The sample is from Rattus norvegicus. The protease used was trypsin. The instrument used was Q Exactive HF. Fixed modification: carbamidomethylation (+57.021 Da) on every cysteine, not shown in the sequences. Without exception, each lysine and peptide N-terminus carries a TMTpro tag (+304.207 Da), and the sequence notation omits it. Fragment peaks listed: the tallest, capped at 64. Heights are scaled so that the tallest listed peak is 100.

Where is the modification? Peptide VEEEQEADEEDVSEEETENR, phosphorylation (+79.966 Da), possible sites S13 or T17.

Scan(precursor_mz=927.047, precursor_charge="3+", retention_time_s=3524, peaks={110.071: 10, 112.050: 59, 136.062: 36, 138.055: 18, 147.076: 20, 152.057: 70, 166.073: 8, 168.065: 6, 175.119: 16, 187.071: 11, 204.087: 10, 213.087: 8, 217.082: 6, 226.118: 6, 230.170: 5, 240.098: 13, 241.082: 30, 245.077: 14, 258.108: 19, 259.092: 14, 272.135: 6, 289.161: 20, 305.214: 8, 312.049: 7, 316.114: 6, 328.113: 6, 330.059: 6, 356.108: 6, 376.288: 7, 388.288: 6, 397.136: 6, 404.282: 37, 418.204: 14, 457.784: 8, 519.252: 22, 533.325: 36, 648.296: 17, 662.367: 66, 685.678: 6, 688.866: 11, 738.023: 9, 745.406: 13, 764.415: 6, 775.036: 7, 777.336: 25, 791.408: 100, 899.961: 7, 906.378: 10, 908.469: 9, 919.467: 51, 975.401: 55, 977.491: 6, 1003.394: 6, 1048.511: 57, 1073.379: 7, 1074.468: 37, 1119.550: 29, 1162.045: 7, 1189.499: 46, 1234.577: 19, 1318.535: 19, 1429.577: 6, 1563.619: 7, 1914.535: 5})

A modification at S13 accounts for y4 at 519.252, y5 at 648.296 and y6 at 777.336, whereas one at T17 does not. The modification is located at S13, i.e. VEEEQEADEEDVS(+79.97)EEETENR.

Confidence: very high
Fragment ions: y1 175.119, y2 289.161, y3 418.204, y4 519.252, y5 648.296, y6 777.336, y7 906.378, y8 1073.379, b1 404.282, b2 533.325, b3 662.367, b4 791.408, b5 919.467, b6 1048.511, b7 1119.550, b8 1234.577, y2-NH3 272.135, y8-H3PO4 975.401, y9-H3PO4 1074.468, y10-H3PO4 1189.499, y11-H3PO4 1318.535, a1 376.288, int AD 187.071, int DE-CO 217.082, int EQ-H2O 240.098, int EE-H2O 241.082, int DE 245.077, int EQ 258.108, int EE 259.092, int EAD 316.114, cleaved tag 305.214